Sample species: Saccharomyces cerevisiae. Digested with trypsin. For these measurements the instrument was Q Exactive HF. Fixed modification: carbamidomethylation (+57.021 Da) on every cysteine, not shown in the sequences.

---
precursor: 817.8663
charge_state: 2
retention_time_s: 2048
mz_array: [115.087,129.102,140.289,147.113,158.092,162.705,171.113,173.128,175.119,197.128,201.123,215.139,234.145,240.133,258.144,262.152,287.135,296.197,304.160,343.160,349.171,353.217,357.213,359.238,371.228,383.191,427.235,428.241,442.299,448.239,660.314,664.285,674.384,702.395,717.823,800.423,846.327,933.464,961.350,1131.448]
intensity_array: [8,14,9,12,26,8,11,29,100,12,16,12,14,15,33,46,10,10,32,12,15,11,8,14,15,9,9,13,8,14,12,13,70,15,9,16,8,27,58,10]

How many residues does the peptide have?
A total of 15 residues.

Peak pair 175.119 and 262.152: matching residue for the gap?
The step is 87.033; serine (S) has residue mass 87.032 and matches it.

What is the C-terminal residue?
Arginine (R)

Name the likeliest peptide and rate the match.
1. AEDRDDSGDIGLESR: confident

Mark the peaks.
158.092 y1-NH3
171.113 internal IG
175.119 y1
262.152 y2
343.160 internal GDIG
660.314 y12^2
674.384 y6
717.823 y13^2
846.327 b8
933.464 y9
961.350 b9
1131.448 b11

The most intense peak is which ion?
The annotation at m/z 175.119 is y1, which stands for the last residue (R), charge 1+.

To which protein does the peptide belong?
Nucleolar protein 58 (NOP58, Q12499), residues 377 to 391.